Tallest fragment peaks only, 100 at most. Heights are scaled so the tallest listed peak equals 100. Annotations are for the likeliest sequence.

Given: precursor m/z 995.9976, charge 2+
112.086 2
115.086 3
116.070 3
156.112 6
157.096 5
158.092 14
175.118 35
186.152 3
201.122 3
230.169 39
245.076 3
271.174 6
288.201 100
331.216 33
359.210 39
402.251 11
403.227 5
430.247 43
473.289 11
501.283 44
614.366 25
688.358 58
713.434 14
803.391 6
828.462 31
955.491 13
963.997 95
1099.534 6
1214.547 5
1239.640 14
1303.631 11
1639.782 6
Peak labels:
| m/z | ion |
|---|---|
| 175.118 | y1 |
| 288.201 | y2 |
| 403.227 | y3 |
| 688.358 | y6 |
| 803.391 | y7 |
| 359.210 | b1 |
| 430.247 | b2 |
| 501.283 | b3 |
| 614.366 | b4 |
| 713.434 | b5 |
| 828.462 | b6 |
| 1303.631 | b10 |
| 158.092 | y1-NH3 |
| 271.174 | y2-NH3 |
| 1099.534 | y10-CH4SO |
| 1239.640 | b10-CH4SO |
| 1639.782 | b14-CH4SO |
| 331.216 | a1 |
| 402.251 | a2 |
| 473.289 | a3 |
| 963.997 | precursor-CH4SO 2+ |
| 157.096 | GV internal |
| 245.076 | ED internal |
| 112.086 | immonium R-NH3 |
| 230.169 | whole tag |
Interpretation: (+229.16)-EAALVDM(+15.99)VNDGVEDLR (prob. 99%)
Monoisotopic mass: 1989.9880 Da
Bond coverage: 11 of 15
Measured neutral mass: 1989.981 Da

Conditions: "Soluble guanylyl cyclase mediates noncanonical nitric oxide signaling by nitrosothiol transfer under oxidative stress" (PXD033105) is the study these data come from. Species listed for the study: Mus musculus and Rattus norvegicus. The proteins were cleaved with trypsin. Note that the instrument was Q Exactive HF.